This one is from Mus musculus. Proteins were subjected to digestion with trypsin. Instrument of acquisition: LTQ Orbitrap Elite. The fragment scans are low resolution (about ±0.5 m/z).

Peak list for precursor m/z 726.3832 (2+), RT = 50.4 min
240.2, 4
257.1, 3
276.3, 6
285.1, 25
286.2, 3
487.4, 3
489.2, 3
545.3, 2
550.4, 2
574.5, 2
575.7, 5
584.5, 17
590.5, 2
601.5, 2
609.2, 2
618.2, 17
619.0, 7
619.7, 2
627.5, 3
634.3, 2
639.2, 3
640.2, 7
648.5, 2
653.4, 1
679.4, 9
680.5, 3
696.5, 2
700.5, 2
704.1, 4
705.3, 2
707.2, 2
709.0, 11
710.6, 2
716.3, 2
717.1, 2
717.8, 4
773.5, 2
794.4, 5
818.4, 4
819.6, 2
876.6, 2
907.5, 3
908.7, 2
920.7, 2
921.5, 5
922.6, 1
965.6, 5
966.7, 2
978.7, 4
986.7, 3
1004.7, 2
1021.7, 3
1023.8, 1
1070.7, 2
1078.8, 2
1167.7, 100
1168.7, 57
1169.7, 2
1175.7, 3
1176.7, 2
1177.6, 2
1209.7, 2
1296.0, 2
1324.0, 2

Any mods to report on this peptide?
Yes, the peptide bears carbamidomethylation on the N-terminus.

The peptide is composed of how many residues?
A total of 11 residues.

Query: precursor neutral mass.
1450.752 Da, from (m/z − 1.00728) × 2.

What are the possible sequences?
[Carbamidomethyl]-VQPYLDEFQKK
Posterior probability: 0.85

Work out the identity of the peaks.
550.4	y4
679.4	y5
794.4	y6
907.5	y7
1070.7	y8
1167.7	y9
584.5	y9^2
285.1	b2
640.2	b5-H2O
680.5	y5 iso1
1168.7	y9 iso1

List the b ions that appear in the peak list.
b2.

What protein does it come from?
Apolipoprotein A-I (Apoa1, Q00623), residues 120 to 130; the same sequence is also encoded elsewhere (other genes: 1).

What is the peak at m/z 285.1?
The annotation at m/z 285.1 is b2, which stands for the first 2 residues (VQ), charge 1+.